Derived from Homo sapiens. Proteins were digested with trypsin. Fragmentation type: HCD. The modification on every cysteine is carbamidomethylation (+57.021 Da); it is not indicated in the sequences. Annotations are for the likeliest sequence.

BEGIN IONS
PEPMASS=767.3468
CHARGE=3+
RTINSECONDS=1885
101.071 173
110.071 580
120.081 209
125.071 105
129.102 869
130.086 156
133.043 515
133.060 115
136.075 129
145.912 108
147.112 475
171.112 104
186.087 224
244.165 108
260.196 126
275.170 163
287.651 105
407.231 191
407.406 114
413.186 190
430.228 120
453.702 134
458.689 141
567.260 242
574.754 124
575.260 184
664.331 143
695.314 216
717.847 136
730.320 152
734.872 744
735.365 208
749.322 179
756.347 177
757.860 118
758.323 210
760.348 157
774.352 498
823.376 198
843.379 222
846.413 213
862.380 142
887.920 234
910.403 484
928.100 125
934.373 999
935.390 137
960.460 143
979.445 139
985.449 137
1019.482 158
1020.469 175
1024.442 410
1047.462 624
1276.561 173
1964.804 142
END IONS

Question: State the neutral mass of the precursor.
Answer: 2299.019 Da, where the mass equals 3 times (m/z − 1.00728).

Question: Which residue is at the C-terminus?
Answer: K, lysine.

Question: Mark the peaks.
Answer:
147.11	y1 +K
260.20	y2 +L
407.23	y3 +M[Oxidation]
567.26	y4 +C
695.31	y5 +Q
823.38	y6 +Q
910.40	y7 +S
1024.44	y8 +N
430.23	b3 +CLR
774.35	b7
934.37	b8 +C
1047.46	b9 +I
574.75	b10(2+) +T
1276.56	b11 +Q
129.10	y1-H2O
130.09	y1-NH3
846.41	y7-CH4SO
413.19	b3-NH3
756.35	b7-H2O
458.69	b8-H2O(2+)
730.32	b13-H2O(2+)
133.04	a1
101.07	immonium Q

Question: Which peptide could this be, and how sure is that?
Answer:
- CLRGEGTCITQNSQQCM[Oxidation]LK, probability 99%